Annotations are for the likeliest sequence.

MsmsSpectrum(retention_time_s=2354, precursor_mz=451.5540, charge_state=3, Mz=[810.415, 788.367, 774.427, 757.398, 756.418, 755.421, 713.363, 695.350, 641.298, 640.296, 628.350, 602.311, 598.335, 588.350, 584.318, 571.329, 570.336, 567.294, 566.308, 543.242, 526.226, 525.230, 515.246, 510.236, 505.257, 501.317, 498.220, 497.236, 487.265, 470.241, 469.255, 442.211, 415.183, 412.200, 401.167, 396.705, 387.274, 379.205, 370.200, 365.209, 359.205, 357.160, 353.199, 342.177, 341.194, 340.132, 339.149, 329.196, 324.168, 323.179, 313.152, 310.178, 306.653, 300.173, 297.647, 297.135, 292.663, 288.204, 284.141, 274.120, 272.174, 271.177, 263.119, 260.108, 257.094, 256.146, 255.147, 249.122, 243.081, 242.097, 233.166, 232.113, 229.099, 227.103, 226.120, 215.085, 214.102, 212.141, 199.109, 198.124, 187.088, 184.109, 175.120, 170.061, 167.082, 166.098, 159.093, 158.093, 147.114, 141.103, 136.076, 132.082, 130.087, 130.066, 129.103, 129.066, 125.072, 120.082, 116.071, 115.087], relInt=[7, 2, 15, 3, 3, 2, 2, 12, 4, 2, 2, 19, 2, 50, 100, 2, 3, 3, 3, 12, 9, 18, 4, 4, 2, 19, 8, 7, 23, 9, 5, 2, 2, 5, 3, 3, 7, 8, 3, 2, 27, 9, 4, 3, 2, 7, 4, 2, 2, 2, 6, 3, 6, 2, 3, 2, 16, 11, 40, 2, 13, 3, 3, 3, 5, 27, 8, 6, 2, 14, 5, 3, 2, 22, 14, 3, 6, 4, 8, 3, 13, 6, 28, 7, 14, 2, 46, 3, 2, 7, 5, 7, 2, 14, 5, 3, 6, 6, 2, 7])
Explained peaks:
- 175.12: y1 +R
- 272.17: y2 +P
- 359.21: y3 +S
- 487.27: y4 +Q
- 584.32: y5 +P
- 292.66: y5^2
- 713.36: y6 +E
- 810.42: y7 +P
- 260.11: b2 +QM
- 357.16: b3 +P
- 543.24: b4 +W
- 640.30: b5 +P
- 158.09: y1-NH3
- 255.15: y2-NH3
- 341.19: y3-H2O
- 342.18: y3-NH3
- 469.26: y4-H2O
- 470.24: y4-NH3
- 566.31: y5-H2O
- 567.29: y5-NH3
- 695.35: y6-H2O
- 396.71: y7-H2O^2
- 242.10: b2-H2O
- 243.08: b2-NH3
- 339.15: b3-H2O
- 340.13: b3-NH3
- 525.23: b4-H2O
- 232.11: a2
- 515.25: a4
- 198.12: int(PQ-CO)
- 199.11: int(PE-CO)
- 226.12: int(PQ)
- 227.10: int(PE)
- 256.15: int(PW-CO)
- 284.14: int(PW)
- 313.15: int(PQS)
- 415.18: int(MPW)
- 510.24: int(PWPE)
- 159.09: immonium W
Peptide call: QMPWPEPQSPR (firm)
Mods: none | Bonds covered: 9 of 10 | Protein: Serine/threonine-protein kinase PAK 6 (PAK6, Q9NQU5) | Residues: 157-167 | Taxon: Homo sapiens | Measured neutral mass: 1351.640 Da | Order not shown by the fragments: Q1-M2

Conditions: Organism of origin: Homo sapiens. Proteins were digested with trypsin. Fragmentation was done with HCD.